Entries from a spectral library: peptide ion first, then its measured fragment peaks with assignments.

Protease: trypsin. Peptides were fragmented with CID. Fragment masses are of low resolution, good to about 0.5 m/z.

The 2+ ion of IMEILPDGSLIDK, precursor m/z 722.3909
    217.0 : 2
    245.1 : 3
    356.2 : 2
    374.1 : 10 b3
    375.1 : 2
    422.6 : 2
    451.2 : 2
    459.2 : 5 a4
    469.3 : 4 b4-H2O
    487.1 : 18 b4
    488.3 : 3 y4
    529.2 : 2
    555.3 : 2
    572.3 : 10 a5
    582.4 : 4 b5-H2O
    591.3 : 1
    599.5 : 2
    600.4 : 30 b5
    601.4 : 3 b5+i
    607.4 : 2
    615.6 : 2
    632.3 : 2 y6
    641.1 : 2
    658.3 : 2
    665.8 : 3 y12^2
    670.8 : 2
    677.5 : 2
    681.3 : 1
    687.3 : 2
    688.7 : 1
    690.7 : 1
    694.5 : 2
    697.5 : 2
    700.1 : 3
    701.1 : 3
    703.2 : 2
    704.4 : 11
    705.4 : 5
    708.9 : 2
    709.9 : 3
    710.8 : 2
    712.7 : 4
    713.4 : 5 p-H2O^2
    747.4 : 1
    785.5 : 2
    812.5 : 2
    826.2 : 2
    844.4 : 100 y8
    845.4 : 18 y8+i
    846.4 : 2
    901.6 : 2
    913.6 : 2
    914.6 : 2
    951.4 : 2
    957.5 : 26 y9
    958.5 : 7 y9+i
    968.3 : 2
    1052.5 : 2
    1053.7 : 1
    1070.6 : 10 y10
    1071.7 : 3 y10+i
    1182.7 : 2
    1199.7 : 13 y11
    1200.8 : 3 y11+i
Probability: 0.99

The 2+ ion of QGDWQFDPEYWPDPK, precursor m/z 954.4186
    391.1 : 2
    442.3 : 3
    452.1 : 2
    456.3 : 22 y4
    470.2 : 7 b4-NH3
    487.3 : 2 b4
    577.4 : 3
    578.3 : 2
    580.1 : 2
    597.6 : 5
    598.2 : 11 b5-NH3
    599.2 : 2 b5-NH3+i
    615.2 : 4 b5
    642.3 : 43 y5
    643.4 : 11 y5+i
    737.2 : 3
    745.2 : 22 b6-NH3
    746.2 : 4 b6-NH3+i
    762.3 : 4 b6
    763.1 : 2
    788.4 : 2 y6-NH3
    804.1 : 2
    805.3 : 7 y6
    808.2 : 2
    839.4 : 3
    843.2 : 2
    859.3 : 3 b7-H2O
    860.1 : 9 b7-NH3
    861.3 : 2 b7-NH3+i
    877.2 : 34 b7
    878.3 : 6 b7+i
    927.5 : 2
    936.3 : 3
    937.2 : 7
    938.3 : 7
    945.6 : 100 p-H2O^2
    948.3 : 3
    1031.5 : 48 y8
    1032.5 : 14 y8+i
    1093.4 : 5
    1103.4 : 2 b9
    1129.0 : 6
    1146.5 : 23 y9
    1147.5 : 10 y9+i
    1221.5 : 2
    1249.2 : 19
    1250.2 : 9
    1266.4 : 13 b10
    1267.2 : 6 b10+i
    1293.6 : 21 y10
    1294.6 : 11 y10+i
    1421.4 : 7 y11
    1422.5 : 2 y11+i
    1434.7 : 5
    1435.5 : 21 b11-NH3
    1436.5 : 7 b11-NH3+i
    1452.4 : 15 b11
    1453.4 : 9 b11+i
    1607.5 : 3 y12
    1608.6 : 3 y12+i
    1646.4 : 5
    1647.6 : 8 b13-NH3
    1664.4 : 71 b13
    1665.4 : 41 b13+i
Probability: 0.99

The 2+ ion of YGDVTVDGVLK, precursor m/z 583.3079
    201.0 : 2
    221.0 : 3 b2
    260.2 : 4 y2
    336.1 : 25 b3
    406.5 : 2
    407.2 : 32 a4
    408.2 : 2
    416.2 : 8 y4
    419.3 : 2
    420.2 : 3
    435.1 : 17 b4
    452.3 : 2
    453.4 : 2
    470.3 : 3
    483.3 : 11
    518.2 : 9 b5-H2O
    520.4 : 2
    531.3 : 14 y5
    536.2 : 9 b5
    554.4 : 2
    555.4 : 3
    560.5 : 2
    561.5 : 3
    564.6 : 5
    565.4 : 9
    566.4 : 3
    567.4 : 4
    568.5 : 2
    571.0 : 8
    571.9 : 4
    573.5 : 11
    574.4 : 22 p-H2O^2
    617.3 : 5 b6-H2O
    618.1 : 2
    630.4 : 26 y6
    631.5 : 6 y6+i
    635.3 : 4 b6
    646.5 : 2
    696.3 : 10
    702.6 : 7
    703.4 : 4
    713.5 : 4 y7-H2O
    731.5 : 100 y7
    732.4 : 13 y7+i
    750.4 : 5 b7
    752.2 : 15
    753.0 : 10
    763.0 : 2
    788.8 : 2
    807.7 : 3
    808.6 : 2
    809.5 : 3
    816.6 : 3
    830.5 : 18 y8
    831.5 : 3 y8+i
    866.5 : 7
    888.3 : 4 b9-H2O
    906.5 : 5 b9
    945.5 : 20 y9
    946.5 : 6 y9+i
    965.5 : 7
    1001.5 : 3 b10-H2O
    1002.6 : 12 y10
    1019.6 : 5 b10
Probability: 0.99